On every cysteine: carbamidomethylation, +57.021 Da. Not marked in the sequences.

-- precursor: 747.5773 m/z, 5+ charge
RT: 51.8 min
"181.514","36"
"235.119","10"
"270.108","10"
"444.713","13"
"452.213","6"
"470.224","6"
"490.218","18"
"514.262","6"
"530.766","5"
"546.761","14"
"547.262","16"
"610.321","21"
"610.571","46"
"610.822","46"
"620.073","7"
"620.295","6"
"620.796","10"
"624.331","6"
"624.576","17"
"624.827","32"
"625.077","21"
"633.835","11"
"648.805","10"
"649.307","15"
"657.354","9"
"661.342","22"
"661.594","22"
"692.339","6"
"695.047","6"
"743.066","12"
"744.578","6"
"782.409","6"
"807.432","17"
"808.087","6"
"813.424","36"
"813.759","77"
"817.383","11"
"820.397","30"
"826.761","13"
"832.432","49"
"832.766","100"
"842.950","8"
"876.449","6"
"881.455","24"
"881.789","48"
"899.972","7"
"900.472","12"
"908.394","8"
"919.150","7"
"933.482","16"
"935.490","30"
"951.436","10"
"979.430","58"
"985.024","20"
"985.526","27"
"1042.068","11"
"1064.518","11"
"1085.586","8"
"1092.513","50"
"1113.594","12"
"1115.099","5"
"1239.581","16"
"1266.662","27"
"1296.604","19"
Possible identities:
1. ERLDFSCALFGPDGSLVANAPHLPVHLGAMSEAVR [0.99]
Mods: only the fixed ones; Chemical formula: C164H257N47O49S2; Mass error: -0.1 ppm; Explained intensity: 70%; Backbone bonds with an ion: 16 of 34; Source protein: 5-oxoprolinase (CHLRE_07g325748v5, A0A2K3DJF9); Location: 862-896; Order not shown by the fragments: E1-D4, F5-C7, P12-D13, G14-L16, P21-L23, P24-H26, G28-A29, M30-R35
Identified fragments: [(235.119, "int(PH)"), (270.108, "int(GPD)"), (470.224, "int(PDGSL)"), (490.218, "b8++"), (514.262, "b4"), (546.761, "b9++"), (547.262, "b9++ isotope"), (620.295, "b10++"), (624.827, "y12-H2O++"), (633.835, "y12++"), (648.805, "b11++"), (649.307, "b11++ isotope"), (692.339, "y6"), (807.432, "y15++"), (813.424, "y24+++"), (813.759, "y24+++ isotope"), (820.397, "y8"), (832.432, "y25+++"), (832.766, "y25+++ isotope"), (842.950, "y16++"), (881.455, "y26+++"), (881.789, "y26+++ isotope"), (899.972, "y17++"), (900.472, "y17++ isotope"), (908.394, "b7"), (919.150, "y27+++"), (933.482, "y9"), (935.490, "y18++"), (951.436, "a8"), (979.430, "b8"), (985.024, "y19++"), (985.526, "y19++ isotope"), (1064.518, "a9"), (1092.513, "b9"), (1113.594, "y22++"), (1239.581, "b10"), (1266.662, "y12"), (1296.604, "b11")]

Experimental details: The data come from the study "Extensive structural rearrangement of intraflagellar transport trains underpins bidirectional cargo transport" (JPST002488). Sampled organism(s): Chlamydomonas reinhardtii. For digestion, trypsin was used. Spectra were acquired on Orbitrap Eclipse.